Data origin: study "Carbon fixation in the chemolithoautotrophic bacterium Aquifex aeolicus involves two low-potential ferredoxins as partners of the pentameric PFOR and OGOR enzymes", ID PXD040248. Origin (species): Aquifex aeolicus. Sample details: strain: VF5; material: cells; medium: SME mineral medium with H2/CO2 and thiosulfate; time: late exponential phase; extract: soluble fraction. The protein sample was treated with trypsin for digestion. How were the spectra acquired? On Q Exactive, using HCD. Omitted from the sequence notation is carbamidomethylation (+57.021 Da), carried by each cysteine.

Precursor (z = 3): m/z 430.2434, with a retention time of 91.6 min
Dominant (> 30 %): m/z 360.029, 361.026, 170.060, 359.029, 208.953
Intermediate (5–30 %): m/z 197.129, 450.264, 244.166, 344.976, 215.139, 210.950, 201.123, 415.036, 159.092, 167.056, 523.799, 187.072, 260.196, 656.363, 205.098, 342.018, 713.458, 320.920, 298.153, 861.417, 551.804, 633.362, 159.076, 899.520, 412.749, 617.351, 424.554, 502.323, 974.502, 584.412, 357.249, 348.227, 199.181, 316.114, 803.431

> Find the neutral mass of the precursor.
With 1.00728 as the proton mass, (m/z − 1.00728) × 3 = 1287.708 Da.

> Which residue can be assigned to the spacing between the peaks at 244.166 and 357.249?
The distance between the peaks is 113.083, which fits the residue mass of leucine or isoleucine (L/I), 113.084.

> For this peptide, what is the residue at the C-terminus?
Residue: lysine (K).

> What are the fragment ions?
244.166 [y2 +PK] | 357.249 [y3 +I] | 584.412 [y5 +VK] | 713.458 [y6 +E] | 899.520 [y8 +GE] | 450.264 [y8++] | 523.799 [y9++ +F] | 348.227 [y6-H2O++] | 412.749 [y7-H2O++] | 215.139 [a2]

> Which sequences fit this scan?
ELFGEEVKIPK
Match confidence: 0.99
Next best: none
Likely interfering peptide: WKLEDDEIIK (3+), giving 260.196 [y2] | 502.323 [y4] | 617.351 [y5] | 861.417 [y7] | 974.502 [y8]